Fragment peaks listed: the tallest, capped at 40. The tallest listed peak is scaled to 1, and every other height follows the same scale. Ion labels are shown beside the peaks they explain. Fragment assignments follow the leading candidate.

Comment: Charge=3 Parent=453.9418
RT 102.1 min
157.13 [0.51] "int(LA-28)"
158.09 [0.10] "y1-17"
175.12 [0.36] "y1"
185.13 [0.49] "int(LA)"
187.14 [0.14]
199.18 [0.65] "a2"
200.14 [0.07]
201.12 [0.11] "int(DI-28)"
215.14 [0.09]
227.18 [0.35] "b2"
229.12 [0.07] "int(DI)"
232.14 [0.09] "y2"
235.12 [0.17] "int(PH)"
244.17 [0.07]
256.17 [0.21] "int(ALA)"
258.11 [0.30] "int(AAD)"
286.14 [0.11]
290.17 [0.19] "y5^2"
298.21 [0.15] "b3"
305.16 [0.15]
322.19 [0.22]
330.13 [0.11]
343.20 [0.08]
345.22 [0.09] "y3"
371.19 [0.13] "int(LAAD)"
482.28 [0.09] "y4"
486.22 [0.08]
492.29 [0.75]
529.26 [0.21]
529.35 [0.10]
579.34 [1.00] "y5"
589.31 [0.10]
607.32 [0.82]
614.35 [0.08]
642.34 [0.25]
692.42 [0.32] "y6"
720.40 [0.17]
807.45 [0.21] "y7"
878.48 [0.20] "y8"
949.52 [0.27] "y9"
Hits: {"ILALAADIPHLGR": 0.99}
Modifications: none
Molecular formula: C62H106N18O16
Intensity explained: 63%
Bonds covered: 11 of 12
Taxon: Ruegeria pomeroyi
Observed mass: 1358.804 Da
Residues whose order the peaks leave open: none
Likely interfering peptide: AKEAEILDGLFR [z=3] - b2 200.14, y2 322.19, y4 492.29, b5 529.26, y5 607.32, b6 642.34, y6 720.40

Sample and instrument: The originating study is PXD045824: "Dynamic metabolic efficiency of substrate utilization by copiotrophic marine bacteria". Species in the dataset: Alteromonas macleodii and Ruegeria pomeroyi DSS-3. Sample details: strain: DSS-3; material: cells; medium: glucose + acetate. Protein cleavage by trypsin. MS used: Orbitrap Fusion.